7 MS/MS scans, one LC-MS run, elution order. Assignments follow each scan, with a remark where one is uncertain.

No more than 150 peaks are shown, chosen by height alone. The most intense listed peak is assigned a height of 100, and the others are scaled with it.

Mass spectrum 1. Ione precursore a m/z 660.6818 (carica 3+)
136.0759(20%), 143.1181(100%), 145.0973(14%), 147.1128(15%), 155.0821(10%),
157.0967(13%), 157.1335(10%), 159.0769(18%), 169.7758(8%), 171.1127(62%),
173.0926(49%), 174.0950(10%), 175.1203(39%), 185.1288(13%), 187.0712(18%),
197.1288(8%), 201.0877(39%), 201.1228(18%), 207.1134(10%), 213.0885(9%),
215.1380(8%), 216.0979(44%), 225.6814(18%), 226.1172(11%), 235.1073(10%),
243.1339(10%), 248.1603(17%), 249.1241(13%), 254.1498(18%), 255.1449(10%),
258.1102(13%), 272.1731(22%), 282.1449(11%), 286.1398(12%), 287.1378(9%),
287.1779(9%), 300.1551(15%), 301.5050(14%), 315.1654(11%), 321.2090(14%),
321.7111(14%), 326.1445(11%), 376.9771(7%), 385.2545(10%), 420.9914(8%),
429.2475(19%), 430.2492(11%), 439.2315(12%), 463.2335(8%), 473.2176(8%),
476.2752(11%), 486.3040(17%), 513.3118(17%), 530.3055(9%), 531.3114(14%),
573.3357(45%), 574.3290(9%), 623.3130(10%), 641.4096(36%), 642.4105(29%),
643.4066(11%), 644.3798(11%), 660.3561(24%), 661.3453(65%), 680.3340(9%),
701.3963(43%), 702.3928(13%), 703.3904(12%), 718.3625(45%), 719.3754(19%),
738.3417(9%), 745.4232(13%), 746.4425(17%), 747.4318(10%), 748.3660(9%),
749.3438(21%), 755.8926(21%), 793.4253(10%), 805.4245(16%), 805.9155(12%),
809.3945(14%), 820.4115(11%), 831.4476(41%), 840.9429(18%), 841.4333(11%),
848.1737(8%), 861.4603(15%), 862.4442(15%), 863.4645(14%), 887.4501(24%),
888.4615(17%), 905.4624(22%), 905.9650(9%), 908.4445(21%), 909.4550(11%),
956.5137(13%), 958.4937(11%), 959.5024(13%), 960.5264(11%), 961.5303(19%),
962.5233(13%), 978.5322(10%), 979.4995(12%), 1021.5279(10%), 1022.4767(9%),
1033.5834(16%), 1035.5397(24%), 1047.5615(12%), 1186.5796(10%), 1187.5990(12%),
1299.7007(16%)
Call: VADSGLHIDIAGEGASTLPR via the M+1 peak
Probability: 99%
Lower-ranked matches: none found
Share of listed intensity explained: 30% | Order not shown by the fragments: V1-A2, S4-H7, G12-E13
Peak identities:
143.1181 → a2
171.1127 → b2
175.1203 → y1
216.0979 → internal-GAS
255.1449 → y2-NH3
258.1102 → internal-AGE
272.1731 → y2
286.1398 → b3
300.1551 → internal-DIA
385.2545 → y3
486.3040 → y4
573.3357 → y5
644.3798 → y6
680.3340 → b7
701.3963 → y7
793.4253 → b8
887.4501 → y9
888.4615 → y9 iso1
908.4445 → b9
909.4550 → b9 iso1
958.4937 → y10
959.5024 → y10 iso1
1021.5279 → b10
1299.7007 → y13

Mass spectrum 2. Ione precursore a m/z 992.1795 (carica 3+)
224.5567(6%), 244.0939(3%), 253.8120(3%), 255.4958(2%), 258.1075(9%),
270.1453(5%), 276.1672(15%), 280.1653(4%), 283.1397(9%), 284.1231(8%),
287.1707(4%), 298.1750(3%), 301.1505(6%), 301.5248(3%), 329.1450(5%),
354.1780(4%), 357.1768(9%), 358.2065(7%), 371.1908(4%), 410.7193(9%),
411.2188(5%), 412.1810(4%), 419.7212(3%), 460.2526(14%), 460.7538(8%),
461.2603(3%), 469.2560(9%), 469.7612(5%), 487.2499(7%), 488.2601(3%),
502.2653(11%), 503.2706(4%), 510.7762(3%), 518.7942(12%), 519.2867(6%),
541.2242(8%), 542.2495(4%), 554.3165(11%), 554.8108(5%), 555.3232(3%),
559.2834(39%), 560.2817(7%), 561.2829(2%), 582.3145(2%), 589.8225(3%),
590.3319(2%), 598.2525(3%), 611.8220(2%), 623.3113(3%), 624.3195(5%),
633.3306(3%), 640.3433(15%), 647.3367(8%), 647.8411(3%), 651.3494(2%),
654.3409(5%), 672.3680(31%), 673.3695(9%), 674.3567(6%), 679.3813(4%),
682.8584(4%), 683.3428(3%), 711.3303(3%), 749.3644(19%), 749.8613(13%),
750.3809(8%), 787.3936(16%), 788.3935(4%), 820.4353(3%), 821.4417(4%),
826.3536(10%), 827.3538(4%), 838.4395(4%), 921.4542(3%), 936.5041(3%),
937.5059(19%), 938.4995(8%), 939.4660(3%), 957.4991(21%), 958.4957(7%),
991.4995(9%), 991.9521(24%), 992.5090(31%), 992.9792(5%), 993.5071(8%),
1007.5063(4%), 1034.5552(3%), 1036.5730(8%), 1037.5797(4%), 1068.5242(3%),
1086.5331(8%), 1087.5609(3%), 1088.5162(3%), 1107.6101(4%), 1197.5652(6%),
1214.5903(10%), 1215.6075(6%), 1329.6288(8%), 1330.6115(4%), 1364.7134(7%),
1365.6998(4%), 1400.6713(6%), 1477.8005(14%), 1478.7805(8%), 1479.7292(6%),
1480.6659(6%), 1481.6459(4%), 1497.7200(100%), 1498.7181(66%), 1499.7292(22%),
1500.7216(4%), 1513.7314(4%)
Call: (+57.02)-TKAPANPTVVAADAIPADQEGLDIGPETR
Probability: 45%
Lower-ranked matches: TK(+57.02)APANPTVVAADAIPADQEGLDIGPETR 30%; another sequence or form 25%
The doubt is over which residue is modified.
Peak identities (best match):
244.0939 → internal-DQ
258.1075 → internal-QE
270.1453 → b2-NH3
276.1672 → y2
280.1653 → internal-PTV-H2O
283.1397 → internal-PAN
284.1231 → internal-PAD
287.1707 → b2
298.1750 → internal-PTV
329.1450 → internal-AADA
354.1780 → internal-APAN
357.1768 → internal-VAAD
358.2065 → b3
371.1908 → internal-ADAI
410.7193 → b8-H2O++
411.2188 → b8-H2O++ iso1
412.1810 → internal-PADQ
419.7212 → b8++
460.2526 → b9-H2O++
460.7538 → b9-H2O++ iso1
469.2560 → b9++
469.7612 → b9++ iso1
502.2653 → y4
503.2706 → y4 iso1
518.7942 → b10++
541.2242 → internal-PADQE
542.2495 → y5-NH3
554.3165 → b11++
559.2834 → y5
560.2817 → y5 iso1
561.2829 → y5 iso2
589.8225 → b12++
623.3113 → b6-NH3
640.3433 → b6
647.3367 → b13++
647.8411 → b13++ iso1
672.3680 → y6
673.3695 → y6 iso1
674.3567 → b14-NH3++
682.8584 → b14++
749.3644 → y14++
749.8613 → y14++ iso1
787.3936 → y7
788.3935 → y7 iso1
820.4353 → b8-H2O
838.4395 → b8
937.5059 → b9
957.4991 → y9
958.4957 → y9 iso1
1036.5730 → b10
1037.5797 → b10 iso1
1068.5242 → y10-H2O
1086.5331 → y10
1107.6101 → b11
1197.5652 → y11-NH3
1214.5903 → y11
1329.6288 → y12
1364.7134 → b14
1400.6713 → y13
1477.8005 → b15
1479.7292 → y14-H2O
1480.6659 → y14-NH3
1497.7200 → y14
1498.7181 → y14 iso1
1499.7292 → y14 iso2
1500.7216 → y14 iso3

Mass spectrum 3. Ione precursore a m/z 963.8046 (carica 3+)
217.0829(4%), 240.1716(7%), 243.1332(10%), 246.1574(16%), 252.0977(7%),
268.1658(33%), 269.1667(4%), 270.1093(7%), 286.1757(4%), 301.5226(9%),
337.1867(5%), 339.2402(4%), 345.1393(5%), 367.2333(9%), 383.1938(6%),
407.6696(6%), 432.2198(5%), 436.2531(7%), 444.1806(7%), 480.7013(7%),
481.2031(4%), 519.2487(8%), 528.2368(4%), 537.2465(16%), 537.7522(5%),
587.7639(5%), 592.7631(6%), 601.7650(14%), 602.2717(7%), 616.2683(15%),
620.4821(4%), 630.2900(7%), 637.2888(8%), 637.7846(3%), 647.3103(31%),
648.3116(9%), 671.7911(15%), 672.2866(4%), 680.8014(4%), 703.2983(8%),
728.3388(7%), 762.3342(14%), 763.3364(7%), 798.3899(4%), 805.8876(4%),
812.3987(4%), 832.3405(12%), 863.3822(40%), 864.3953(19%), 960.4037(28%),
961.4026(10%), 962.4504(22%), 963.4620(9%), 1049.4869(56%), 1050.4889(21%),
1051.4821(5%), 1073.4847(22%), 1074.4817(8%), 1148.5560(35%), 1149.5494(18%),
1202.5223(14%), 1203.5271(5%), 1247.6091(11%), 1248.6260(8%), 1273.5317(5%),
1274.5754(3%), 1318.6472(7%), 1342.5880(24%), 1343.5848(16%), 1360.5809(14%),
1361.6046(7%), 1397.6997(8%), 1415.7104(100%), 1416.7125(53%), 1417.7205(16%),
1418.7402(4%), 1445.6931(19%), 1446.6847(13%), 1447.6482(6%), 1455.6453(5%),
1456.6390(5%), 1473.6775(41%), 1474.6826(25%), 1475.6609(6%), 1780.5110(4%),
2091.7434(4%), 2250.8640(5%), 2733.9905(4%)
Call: RDGDTASEQLEASLPAVVSVTDQSGEAR via the M+1 peak
Probability: 99%
Lower-ranked matches: none found
Share of listed intensity explained: 82% | Order not shown by the fragments: R1-D4, T5-A6, S19-V20, G25-E26, A27-R28
Peak identities:
217.0829 → internal-DT
243.1332 → internal-LE
246.1574 → y2
268.1658 → internal-PAV
269.1667 → internal-PAV iso1
286.1757 → internal-VVS
345.1393 → internal-SEQ
367.2333 → internal-PAVV
407.6696 → b8-H2O++
432.2198 → y4
444.1806 → b4
480.7013 → b9++
481.2031 → b9++ iso1
519.2487 → y5
528.2368 → b10-H2O++
537.2465 → b10++
537.7522 → b10++ iso1
592.7631 → b11-H2O++
601.7650 → b11++
602.2717 → b11++ iso1
616.2683 → b6
630.2900 → y6-NH3
637.2888 → b12++
637.7846 → b12++ iso1
647.3103 → y6
648.3116 → y6 iso1
671.7911 → b13-H2O++
672.2866 → b13-H2O++ iso1
680.8014 → b13++
703.2983 → b7
728.3388 → b14-H2O++
762.3342 → y7
763.3364 → y7 iso1
832.3405 → b8
863.3822 → y8
960.4037 → b9
961.4026 → b9 iso1
963.4620 → p+++
1049.4869 → y10
1050.4889 → y10 iso1
1073.4847 → b10
1074.4817 → b10 iso1
1148.5560 → y11
1149.5494 → y11 iso1
1202.5223 → b11
1203.5271 → b11 iso1
1247.6091 → y12
1318.6472 → y13
1342.5880 → b13-H2O
1343.5848 → b13-H2O iso1
1360.5809 → b13
1397.6997 → y14-H2O
1415.7104 → y14
1416.7125 → y14 iso1
1417.7205 → y14 iso2
1455.6453 → b14-H2O
1456.6390 → b14-H2O iso1
1473.6775 → b14
1474.6826 → b14 iso1

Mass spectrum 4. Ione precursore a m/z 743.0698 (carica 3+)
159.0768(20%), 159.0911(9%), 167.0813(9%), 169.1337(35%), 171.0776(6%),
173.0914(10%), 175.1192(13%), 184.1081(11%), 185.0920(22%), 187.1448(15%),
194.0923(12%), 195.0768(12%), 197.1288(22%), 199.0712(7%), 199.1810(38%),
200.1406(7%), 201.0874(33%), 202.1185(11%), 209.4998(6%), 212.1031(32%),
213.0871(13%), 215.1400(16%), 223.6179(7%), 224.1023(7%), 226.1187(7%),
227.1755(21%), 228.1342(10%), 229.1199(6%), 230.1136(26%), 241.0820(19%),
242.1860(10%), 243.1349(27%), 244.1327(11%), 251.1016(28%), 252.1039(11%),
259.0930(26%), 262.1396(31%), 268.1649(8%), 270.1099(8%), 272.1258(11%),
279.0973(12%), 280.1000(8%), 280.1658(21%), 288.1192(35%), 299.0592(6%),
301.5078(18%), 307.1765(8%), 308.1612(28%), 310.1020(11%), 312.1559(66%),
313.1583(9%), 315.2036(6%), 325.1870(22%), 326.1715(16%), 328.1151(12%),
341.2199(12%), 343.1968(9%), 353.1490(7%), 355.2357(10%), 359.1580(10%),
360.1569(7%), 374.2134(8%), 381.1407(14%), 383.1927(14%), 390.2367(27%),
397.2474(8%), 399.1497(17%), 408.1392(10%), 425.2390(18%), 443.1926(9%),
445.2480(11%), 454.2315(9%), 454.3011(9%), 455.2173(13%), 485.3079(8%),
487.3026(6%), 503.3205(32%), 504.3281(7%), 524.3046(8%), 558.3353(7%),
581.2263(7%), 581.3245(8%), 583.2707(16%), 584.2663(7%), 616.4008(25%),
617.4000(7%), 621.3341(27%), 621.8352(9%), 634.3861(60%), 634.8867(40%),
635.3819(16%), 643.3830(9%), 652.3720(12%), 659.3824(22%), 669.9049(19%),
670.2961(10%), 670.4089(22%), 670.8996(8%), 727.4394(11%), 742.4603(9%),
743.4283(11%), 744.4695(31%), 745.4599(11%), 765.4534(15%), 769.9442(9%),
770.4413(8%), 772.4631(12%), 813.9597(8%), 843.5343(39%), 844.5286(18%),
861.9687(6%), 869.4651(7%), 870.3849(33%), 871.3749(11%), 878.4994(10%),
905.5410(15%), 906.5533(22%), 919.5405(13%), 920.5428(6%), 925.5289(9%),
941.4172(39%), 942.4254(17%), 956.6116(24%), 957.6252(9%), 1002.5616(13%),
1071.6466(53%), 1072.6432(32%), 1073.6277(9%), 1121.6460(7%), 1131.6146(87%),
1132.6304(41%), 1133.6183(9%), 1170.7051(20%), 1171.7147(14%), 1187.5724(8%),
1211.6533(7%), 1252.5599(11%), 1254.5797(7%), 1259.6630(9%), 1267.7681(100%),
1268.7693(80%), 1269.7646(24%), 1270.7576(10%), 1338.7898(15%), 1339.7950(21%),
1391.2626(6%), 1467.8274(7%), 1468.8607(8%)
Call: QTIEESAEAPVDIVQILKDK via the M+1 peak
Probability: 99%
Lower-ranked matches: none found
Share of listed intensity explained: 51% | Order not shown by the fragments: Q1-T2, E4-S6, V14-Q15, D19-K20
Peak identities:
202.1185 → a2
212.1031 → b2-H2O
213.0871 → b2-NH3
230.1136 → b2
244.1327 → y2-H2O
262.1396 → y2
268.1649 → internal-APV
270.1099 → internal-ESA-H2O
272.1258 → internal-AEA
288.1192 → internal-ESA
312.1559 → internal-PVD
313.1583 → internal-PVD iso1
315.2036 → a3
325.1870 → b3-H2O
326.1715 → b3-NH3
341.2199 → internal-IVQ
343.1968 → b3
355.2357 → internal-QIL
359.1580 → internal-SAEA
383.1927 → internal-APVD
390.2367 → y3
425.2390 → internal-PVDI
454.2315 → b4-H2O
454.3011 → internal-IVQI
455.2173 → b4-NH3
485.3079 → y4-H2O
503.3205 → y4
504.3281 → y4 iso1
524.3046 → internal-PVDIV
583.2707 → b5-H2O
584.2663 → b5-NH3
616.4008 → y5
617.4000 → y5 iso1
634.3861 → y11++
634.8867 → y11++ iso1
652.3720 → internal-PVDIVQ
669.9049 → y12++
670.2961 → b6-H2O
670.4089 → y12++ iso1
727.4394 → y6-NH3
769.9442 → y14++
770.4413 → y14++ iso1
843.5343 → y7
869.4651 → y16-NH3++
870.3849 → b8-H2O
871.3749 → b8-NH3
941.4172 → b9-H2O
942.4254 → b9-H2O iso1
956.6116 → y8
1071.6466 → y9
1072.6432 → y9 iso1
1170.7051 → y10
1171.7147 → y10 iso1
1252.5599 → b12-H2O
1267.7681 → y11
1268.7693 → y11 iso1
1269.7646 → y11 iso2
1270.7576 → y11 iso3
1338.7898 → y12
1339.7950 → y12 iso1
1467.8274 → y13

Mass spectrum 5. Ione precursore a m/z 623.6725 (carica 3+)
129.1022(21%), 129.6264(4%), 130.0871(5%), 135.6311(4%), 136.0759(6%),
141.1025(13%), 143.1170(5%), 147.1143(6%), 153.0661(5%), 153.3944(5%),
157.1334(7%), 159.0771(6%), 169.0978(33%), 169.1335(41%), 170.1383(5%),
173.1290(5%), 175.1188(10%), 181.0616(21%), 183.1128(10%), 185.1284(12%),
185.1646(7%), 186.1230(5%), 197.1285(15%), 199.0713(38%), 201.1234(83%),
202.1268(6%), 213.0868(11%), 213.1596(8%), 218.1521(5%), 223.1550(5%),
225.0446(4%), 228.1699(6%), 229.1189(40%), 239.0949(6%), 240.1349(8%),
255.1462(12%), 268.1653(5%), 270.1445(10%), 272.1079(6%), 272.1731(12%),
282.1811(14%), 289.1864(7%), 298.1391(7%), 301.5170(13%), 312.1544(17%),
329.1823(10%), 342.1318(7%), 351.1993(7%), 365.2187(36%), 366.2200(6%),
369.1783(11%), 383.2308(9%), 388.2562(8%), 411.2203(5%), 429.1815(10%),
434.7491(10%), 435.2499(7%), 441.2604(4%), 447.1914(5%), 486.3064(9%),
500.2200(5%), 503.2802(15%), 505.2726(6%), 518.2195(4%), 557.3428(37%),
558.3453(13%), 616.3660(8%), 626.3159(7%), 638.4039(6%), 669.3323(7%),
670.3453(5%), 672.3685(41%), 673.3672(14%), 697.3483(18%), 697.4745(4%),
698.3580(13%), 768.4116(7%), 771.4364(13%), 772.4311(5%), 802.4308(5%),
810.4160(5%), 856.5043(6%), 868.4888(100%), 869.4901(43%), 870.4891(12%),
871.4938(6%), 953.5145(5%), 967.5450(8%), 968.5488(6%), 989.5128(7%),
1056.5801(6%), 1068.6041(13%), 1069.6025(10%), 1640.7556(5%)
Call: DLMSAPAITVPVDATLPR via the M+2 peak
Probability: 99%
Lower-ranked matches: none found
Share of listed intensity explained: 47% | Order not shown by the fragments: D1-L2, M3-S4, A5-I8, T9-V10, T15-L16
Peak identities:
175.1188 → y1
201.1234 → a2
202.1268 → a2 iso1
229.1189 → b2
240.1349 → internal-APA
255.1462 → y2-NH3
272.1731 → y2
282.1811 → internal-PAI
312.1544 → internal-PVD
383.2308 → internal-PAIT
429.1815 → b4-H2O
434.7491 → y8++
435.2499 → y8++ iso1
447.1914 → b4
486.3064 → y4
500.2200 → b5-H2O
557.3428 → y5
558.3453 → y5 iso1
672.3685 → y6
673.3672 → y6 iso1
771.4364 → y7
868.4888 → y8
869.4901 → y8 iso1
870.4891 → y8 iso2
871.4938 → y8 iso3
1068.6041 → y10
1069.6025 → y10 iso1

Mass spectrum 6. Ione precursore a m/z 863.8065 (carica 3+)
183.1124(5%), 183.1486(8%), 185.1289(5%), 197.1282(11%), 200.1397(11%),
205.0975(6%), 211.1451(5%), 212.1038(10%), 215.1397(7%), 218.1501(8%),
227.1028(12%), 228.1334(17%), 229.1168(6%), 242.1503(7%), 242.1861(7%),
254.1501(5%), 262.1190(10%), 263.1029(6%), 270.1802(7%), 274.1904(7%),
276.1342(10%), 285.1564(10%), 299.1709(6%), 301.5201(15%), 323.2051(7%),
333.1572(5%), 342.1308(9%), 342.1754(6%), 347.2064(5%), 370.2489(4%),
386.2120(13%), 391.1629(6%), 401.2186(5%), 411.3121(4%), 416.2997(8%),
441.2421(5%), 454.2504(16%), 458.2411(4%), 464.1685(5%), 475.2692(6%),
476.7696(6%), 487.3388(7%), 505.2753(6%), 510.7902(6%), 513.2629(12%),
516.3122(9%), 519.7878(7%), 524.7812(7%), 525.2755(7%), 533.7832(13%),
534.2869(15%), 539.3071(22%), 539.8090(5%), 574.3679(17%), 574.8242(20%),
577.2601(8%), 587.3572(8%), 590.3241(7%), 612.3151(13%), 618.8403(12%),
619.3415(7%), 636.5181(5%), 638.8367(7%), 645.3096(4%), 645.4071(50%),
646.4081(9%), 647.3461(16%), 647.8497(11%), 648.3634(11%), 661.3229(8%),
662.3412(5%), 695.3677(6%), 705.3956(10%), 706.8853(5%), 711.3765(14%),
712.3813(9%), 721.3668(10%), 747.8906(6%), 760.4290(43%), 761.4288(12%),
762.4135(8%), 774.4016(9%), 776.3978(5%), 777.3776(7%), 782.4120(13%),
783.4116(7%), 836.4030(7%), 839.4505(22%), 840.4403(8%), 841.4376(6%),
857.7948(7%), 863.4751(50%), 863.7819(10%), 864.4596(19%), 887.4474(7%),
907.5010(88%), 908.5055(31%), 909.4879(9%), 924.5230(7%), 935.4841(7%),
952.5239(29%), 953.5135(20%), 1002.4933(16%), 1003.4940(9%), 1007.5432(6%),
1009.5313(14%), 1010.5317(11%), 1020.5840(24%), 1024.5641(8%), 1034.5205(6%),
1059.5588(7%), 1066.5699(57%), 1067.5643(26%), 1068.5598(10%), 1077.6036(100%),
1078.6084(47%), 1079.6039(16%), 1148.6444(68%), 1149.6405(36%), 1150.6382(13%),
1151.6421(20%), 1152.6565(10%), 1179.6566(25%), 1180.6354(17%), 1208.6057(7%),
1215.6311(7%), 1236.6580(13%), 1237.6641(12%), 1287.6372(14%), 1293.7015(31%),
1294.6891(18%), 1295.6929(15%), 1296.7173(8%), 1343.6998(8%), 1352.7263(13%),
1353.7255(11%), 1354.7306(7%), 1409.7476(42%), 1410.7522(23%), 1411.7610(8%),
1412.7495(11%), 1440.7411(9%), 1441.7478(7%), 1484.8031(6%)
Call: TQRPEVAGLGGLGGFAGLFDASALKR via the M+1 peak
Probability: 99%
Lower-ranked matches: none found
Share of listed intensity explained: 72% | Order not shown by the fragments: T1-R3, P4-E5, L24-R26
Peak identities:
185.1289 → internal-AL
200.1397 → y3-NH3++
205.0975 → internal-GF
212.1038 → b2-H2O
227.1028 → internal-PE
228.1334 → internal-VAG
229.1168 → internal-EV
242.1503 → internal-AGL
242.1861 → internal-LK
262.1190 → internal-GGF
263.1029 → internal-FD
276.1342 → internal-GFA
285.1564 → internal-GLGG
299.1709 → internal-AGLG
323.2051 → y6++
333.1572 → internal-GGFA
386.2120 → b3
416.2997 → y3
454.2504 → y8++
476.7696 → b9++
487.3388 → y4
505.2753 → b10++
510.7902 → y9++
524.7812 → b11-H2O++
525.2755 → b11-NH3++
533.7832 → b11++
534.2869 → b11++ iso1
539.3071 → y10++
539.8090 → y10++ iso1
574.3679 → y5
574.8242 → y11++
590.3241 → b12++
612.3151 → b5
618.8403 → b13++
619.3415 → b13++ iso1
638.8367 → b14-NH3++
645.4071 → y6
646.4081 → y6 iso1
647.3461 → b14++
647.8497 → b14++ iso1
648.3634 → y12++
711.3765 → b6
712.3813 → b6 iso1
747.8906 → b16-NH3++
760.4290 → y7
761.4288 → y7 iso1
776.3978 → b17-NH3++
782.4120 → b7
783.4116 → b7 iso1
839.4505 → b8
857.7948 → p-NH3+++
863.4751 → p+++
907.5010 → y8
908.5055 → y8 iso1
924.5230 → a9
935.4841 → b9-NH3
952.5239 → b9
1009.5313 → b10
1010.5317 → b10 iso1
1020.5840 → y9
1066.5699 → b11
1067.5643 → b11 iso1
1068.5598 → b11 iso2
1077.6036 → y10
1078.6084 → y10 iso1
1079.6039 → y10 iso2
1148.6444 → y11
1149.6405 → y11 iso1
1150.6382 → y11 iso2
1179.6566 → b12
1236.6580 → b13
1237.6641 → b13 iso1
1293.7015 → b14
1352.7263 → y13
1353.7255 → y13 iso1
1354.7306 → y13 iso2
1409.7476 → y14
1410.7522 → y14 iso1
1411.7610 → y14 iso2
1440.7411 → b15
1441.7478 → b15 iso1

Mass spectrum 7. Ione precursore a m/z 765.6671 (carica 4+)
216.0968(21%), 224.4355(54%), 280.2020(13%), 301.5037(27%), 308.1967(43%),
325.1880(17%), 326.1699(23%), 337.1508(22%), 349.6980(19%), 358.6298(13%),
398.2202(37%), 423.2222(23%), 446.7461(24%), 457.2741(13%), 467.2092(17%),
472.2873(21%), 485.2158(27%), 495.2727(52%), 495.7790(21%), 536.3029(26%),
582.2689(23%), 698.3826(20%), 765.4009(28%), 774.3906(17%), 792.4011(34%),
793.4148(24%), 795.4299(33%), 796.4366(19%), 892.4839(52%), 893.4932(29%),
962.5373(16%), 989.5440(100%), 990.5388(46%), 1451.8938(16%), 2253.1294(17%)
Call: QQPMPPLPPLDLLAELTNTPPPPETPVR via the M+1 peak
Probability: 85%
Lower-ranked matches: another sequence or form 15%
Share of listed intensity explained: 76% | Order not shown by the fragments: Q1-M4, P6-L7, P8-T19, P23-E24, T25-R28
Peak identities:
216.0968 → internal-TN
308.1967 → internal-PPL
326.1699 → internal-PLD
337.1508 → b3-NH3
349.6980 → y6++
398.2202 → y7++
423.2222 → internal-PPLD
446.7461 → y8++
467.2092 → b4-H2O
472.2873 → y4
485.2158 → b4
495.2727 → y9++
495.7790 → y9++ iso1
536.3029 → internal-PPLDL
582.2689 → b5
698.3826 → y6
774.3906 → b7-H2O
792.4011 → b7
795.4299 → y7
796.4366 → y7 iso1
892.4839 → y8
893.4932 → y8 iso1
989.5440 → y9
990.5388 → y9 iso1

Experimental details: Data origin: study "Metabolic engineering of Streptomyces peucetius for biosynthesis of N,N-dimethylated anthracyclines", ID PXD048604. Source species: Streptomyces peucetius subsp. caesius. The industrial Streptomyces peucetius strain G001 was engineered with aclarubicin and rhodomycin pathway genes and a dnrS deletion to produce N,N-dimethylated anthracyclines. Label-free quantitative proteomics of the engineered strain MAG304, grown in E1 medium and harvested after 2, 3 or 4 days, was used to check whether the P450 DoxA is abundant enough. Biomass lysed in SDS buffer, chloroform-methanol precipitation, RapiGest, DTT/iodoacetamide, trypsin digestion, StageTip C18 desalting; nanoLC (HSS T3 C18) on Q Exactive HF, positive DDA, MaxQuant LFQ. The proteins were cleaved with trypsin. The mass spectrometer used was Q Exactive HF, with HCD as the fragmentation method.